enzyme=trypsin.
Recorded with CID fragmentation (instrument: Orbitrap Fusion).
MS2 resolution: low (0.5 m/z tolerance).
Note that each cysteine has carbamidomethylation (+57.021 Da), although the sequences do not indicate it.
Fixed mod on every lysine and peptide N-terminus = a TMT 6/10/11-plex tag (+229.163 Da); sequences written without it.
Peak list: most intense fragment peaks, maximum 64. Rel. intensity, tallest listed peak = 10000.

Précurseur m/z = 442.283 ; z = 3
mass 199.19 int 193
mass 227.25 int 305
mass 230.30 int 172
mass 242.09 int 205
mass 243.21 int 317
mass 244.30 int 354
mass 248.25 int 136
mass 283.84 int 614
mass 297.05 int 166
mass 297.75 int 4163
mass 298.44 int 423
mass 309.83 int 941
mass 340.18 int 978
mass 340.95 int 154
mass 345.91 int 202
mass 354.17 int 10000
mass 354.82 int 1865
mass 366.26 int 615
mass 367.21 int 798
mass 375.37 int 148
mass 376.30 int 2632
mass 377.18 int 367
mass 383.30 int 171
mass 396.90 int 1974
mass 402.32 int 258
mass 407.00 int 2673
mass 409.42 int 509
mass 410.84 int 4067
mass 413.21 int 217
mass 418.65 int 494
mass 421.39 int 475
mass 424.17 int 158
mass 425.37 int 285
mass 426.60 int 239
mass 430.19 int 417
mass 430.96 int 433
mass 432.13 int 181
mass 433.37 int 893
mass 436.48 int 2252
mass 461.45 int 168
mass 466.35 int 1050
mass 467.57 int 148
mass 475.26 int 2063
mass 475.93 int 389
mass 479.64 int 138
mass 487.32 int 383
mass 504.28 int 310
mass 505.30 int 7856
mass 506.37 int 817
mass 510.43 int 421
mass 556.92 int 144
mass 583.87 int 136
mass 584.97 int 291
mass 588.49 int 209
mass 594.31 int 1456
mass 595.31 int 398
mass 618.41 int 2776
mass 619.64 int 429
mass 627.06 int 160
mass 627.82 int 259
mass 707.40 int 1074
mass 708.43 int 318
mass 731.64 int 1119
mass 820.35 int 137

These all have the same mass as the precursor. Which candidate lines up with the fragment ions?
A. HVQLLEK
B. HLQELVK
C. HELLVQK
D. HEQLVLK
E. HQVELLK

Answer: A, HVQLLEK. b and y ions matched in the spectrum: 17 for A, 6 for B, 7 for C, 7 for D and 10 for E.

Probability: 0.99
Peaks accounted for:
mz,ion
376.30,y1
505.30,y2
618.41,y3
309.83,y3 2+
366.26,y4 2+
430.19,y5 2+
367.21,b1
594.31,b3
297.75,b3 2+
707.40,b4
354.17,b4 2+
410.84,b5 2+
475.26,b6 2+
487.32,y2-H2O
466.35,b2 or b6-H2O 2+
436.48,p-H2O 3+
377.18,y1 isotope
506.37,y2 isotope
595.31,b3 isotope
708.43,b4 isotope